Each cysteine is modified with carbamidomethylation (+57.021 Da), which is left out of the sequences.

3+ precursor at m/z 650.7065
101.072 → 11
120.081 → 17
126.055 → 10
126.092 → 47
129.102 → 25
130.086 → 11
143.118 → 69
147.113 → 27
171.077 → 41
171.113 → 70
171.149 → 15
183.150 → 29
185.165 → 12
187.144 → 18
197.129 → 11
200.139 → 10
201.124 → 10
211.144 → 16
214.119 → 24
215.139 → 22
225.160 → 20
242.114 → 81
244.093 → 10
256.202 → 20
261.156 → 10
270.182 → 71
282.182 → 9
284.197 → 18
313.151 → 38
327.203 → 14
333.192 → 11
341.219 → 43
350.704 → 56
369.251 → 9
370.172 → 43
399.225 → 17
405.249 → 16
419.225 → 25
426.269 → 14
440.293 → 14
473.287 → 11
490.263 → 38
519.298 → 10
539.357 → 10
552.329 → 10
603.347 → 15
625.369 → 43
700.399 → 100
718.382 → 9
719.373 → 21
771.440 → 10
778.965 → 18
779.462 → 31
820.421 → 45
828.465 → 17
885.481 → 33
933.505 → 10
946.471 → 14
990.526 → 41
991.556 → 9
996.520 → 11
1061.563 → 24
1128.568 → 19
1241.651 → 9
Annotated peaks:
147.113  y1
261.156  y2
419.225  y4
490.263  y5
603.347  y6
700.399  y7
350.704  y7++
771.440  y8
828.465  y9
885.481  y10
1128.568  y12
1241.651  y13
171.113  b2
270.182  b3
369.251  b4
426.269  b5
539.357  b6
129.102  y1-H2O
130.086  y1-NH3
996.520  y11-NH3
143.118  a2
282.182  internal APL
341.219  internal GIK[Acetyl]
399.225  internal K[Acetyl]LD
101.072  immonium Q
126.092  immonium K(ac)-NH3
Sequences that fit:
  GIVVGIK[Acetyl]LDQGGAPLAGTNK 0.99
PTMs: acetylation on K7 | Formula: C86H148N24O27 | Precursor mass error: +1.6 ppm | Matched intensity: 49% | Cleavages seen: 16 of 19 | Taxon: Homo sapiens | Residues the ladder does not order: G1-I2, D9-Q10, G17-T18

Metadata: The analysed material came from Homo sapiens. Experimental condition: method: Q Exactive, LC-MS/MS. Proteins were digested with trypsin. The spectra were recorded with HCD fragmentation.